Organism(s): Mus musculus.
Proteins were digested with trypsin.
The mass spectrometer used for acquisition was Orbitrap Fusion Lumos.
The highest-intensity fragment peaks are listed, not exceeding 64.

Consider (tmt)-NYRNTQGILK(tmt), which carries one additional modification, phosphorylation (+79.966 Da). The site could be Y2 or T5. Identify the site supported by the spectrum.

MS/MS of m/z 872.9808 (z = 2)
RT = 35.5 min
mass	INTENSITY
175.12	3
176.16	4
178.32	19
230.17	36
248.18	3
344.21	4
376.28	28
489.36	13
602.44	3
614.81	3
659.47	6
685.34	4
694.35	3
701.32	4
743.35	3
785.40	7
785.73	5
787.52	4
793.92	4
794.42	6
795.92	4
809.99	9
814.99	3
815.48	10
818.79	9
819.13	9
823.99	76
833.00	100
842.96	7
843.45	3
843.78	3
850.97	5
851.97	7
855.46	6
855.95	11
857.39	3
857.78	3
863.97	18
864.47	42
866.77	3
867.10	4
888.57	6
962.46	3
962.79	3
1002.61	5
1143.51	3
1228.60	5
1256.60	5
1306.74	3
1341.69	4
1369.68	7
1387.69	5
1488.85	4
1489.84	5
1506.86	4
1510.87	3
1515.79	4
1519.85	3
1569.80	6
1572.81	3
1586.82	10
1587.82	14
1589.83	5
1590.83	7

Modification at Y2 explains b3+ at 743.35, y6+ at 888.57 and y7+ at 1002.61; modification at T5 does not. The modification lies on Y2, hence (tmt)-NY(ph)RNTQGILK(tmt).

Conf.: very high, 99%
Marked peaks:
whole tag 230.17
b1+ 344.21
y1+ 376.28
y2+ 489.36
y3+ 602.44
y4+ 659.47
b9++ 685.34
b3+ 743.35
y5+ 787.52
parent-H3PO4++ 823.99
b4+ 857.39
parent-H2O++ 863.97
parent-NH3++ 864.47
y6+ 888.57
y7+ 1002.61
b7+ 1143.51
a8+ 1228.60
b8+ 1256.60
a9+ 1341.69
b9+ 1369.68